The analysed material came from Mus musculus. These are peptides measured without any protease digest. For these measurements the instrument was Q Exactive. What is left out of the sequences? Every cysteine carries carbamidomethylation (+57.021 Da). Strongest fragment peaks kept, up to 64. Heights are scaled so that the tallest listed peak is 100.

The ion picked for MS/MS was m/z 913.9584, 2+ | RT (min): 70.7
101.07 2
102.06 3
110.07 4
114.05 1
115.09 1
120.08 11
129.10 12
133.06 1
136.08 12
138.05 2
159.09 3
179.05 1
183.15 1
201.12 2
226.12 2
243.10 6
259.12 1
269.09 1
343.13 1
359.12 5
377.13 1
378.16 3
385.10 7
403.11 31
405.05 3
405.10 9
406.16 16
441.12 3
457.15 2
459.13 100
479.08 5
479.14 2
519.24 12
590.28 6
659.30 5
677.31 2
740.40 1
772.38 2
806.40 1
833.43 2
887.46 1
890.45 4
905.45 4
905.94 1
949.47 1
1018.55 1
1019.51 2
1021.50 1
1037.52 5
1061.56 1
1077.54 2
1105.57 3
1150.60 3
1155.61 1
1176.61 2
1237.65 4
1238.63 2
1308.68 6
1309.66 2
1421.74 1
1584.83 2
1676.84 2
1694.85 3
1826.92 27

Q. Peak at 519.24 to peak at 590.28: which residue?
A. It works out to 71.04, which fits alanine (A) (residue mass 71.04).

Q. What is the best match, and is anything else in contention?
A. (+42.01)-AEYLASIFGTEKDKVN (confidence 99%)

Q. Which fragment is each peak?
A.
m/z 102.06: imm(E)
m/z 114.05: b1
m/z 120.08: imm(F)
m/z 133.06: y1
m/z 136.08: imm(Y)
m/z 243.10: b2
m/z 378.16: a3
m/z 406.16: b3
m/z 519.24: b4
m/z 590.28: b5
m/z 659.30: b6-H2O
m/z 677.31: b6
m/z 772.38: b7-H2O
m/z 833.43: y7
m/z 890.45: y8
m/z 905.45: precursor-NH3²⁺
m/z 1019.51: y9-H2O
m/z 1037.52: y9
m/z 1150.60: y10
m/z 1237.65: y11
m/z 1308.68: y12
m/z 1421.74: y13
m/z 1584.83: y14
m/z 1676.84: b15-H2O
m/z 1694.85: b15
m/z 1826.92: precursor

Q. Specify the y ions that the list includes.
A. y1, y7, y8, y9, y10, y11, y12, y13 and y14.